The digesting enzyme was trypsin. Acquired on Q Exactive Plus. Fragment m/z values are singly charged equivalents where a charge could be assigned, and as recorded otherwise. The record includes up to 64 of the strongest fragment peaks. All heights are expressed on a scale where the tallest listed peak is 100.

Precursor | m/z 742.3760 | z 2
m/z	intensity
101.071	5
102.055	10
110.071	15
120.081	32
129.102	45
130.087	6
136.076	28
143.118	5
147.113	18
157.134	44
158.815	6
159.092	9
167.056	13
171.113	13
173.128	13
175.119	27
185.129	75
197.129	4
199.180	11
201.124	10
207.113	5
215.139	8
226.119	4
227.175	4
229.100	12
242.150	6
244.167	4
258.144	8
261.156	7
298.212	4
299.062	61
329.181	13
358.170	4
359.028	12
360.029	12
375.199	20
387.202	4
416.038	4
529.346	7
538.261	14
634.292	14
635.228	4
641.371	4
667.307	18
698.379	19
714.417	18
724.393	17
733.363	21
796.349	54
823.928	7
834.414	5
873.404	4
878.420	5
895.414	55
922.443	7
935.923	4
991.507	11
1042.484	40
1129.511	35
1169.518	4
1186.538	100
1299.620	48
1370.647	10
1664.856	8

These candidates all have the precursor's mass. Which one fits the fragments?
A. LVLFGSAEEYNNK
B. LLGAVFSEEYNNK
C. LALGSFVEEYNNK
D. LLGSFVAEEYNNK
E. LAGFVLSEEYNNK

Selected: C, LALGSFVEEYNNK.

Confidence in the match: confident
Peak identities:
y1	147.113
y2	261.156
y3	375.199
y4	538.261
y5	667.307
y6	796.349
y7	895.414
y8	1042.484
y9	1129.511
y10	1186.538
y11	1299.620
y12	1370.647
b2	185.129
b3	298.212
y1-H2O	129.102
y1-NH3	130.087
y3-NH3	358.170
y10-NH3	1169.518
a2	157.134
precursor-H2O(2+)	733.363
internal LG-CO	143.118
internal LG	171.113
internal ALG	242.150
internal LGS	258.144
internal ALGS	329.181
Imm-E	102.055
Imm-F	120.081
Imm-Y	136.076